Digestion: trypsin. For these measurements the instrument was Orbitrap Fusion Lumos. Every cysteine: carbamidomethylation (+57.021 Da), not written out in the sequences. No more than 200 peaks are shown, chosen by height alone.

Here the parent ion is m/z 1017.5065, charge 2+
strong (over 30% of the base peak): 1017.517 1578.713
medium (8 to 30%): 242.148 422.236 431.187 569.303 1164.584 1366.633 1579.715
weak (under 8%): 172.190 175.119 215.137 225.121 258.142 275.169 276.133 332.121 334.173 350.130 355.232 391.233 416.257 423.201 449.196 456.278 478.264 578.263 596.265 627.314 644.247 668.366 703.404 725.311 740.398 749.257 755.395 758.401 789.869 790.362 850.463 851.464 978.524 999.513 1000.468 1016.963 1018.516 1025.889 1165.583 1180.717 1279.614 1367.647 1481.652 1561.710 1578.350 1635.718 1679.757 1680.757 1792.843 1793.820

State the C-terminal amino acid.
R, arginine.

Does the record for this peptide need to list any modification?
Yes, the peptide has deamidation on N8.

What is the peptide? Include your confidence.
LQITPDSN(deam)GEQFSSLIQR (near certain)

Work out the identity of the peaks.
y1 175.119, int(IT) 215.137, b2-NH3 225.121, b2 242.148, int(QF) 276.133, b3 355.232, y3 416.257, b4 456.278, b6 668.366, y6 703.404, b7 755.395, y14++ 789.869, y7 850.463, y7 isotope 851.464, y8 978.524, y10 1164.584, y10 isotope 1165.583, y11 1279.614, y12 1366.633, y12 isotope 1367.647, y13 1481.652, y14-NH3 1561.710, y14 1578.713, y14 isotope 1579.715, y15 1679.757, y15 isotope 1680.757, y16 1792.843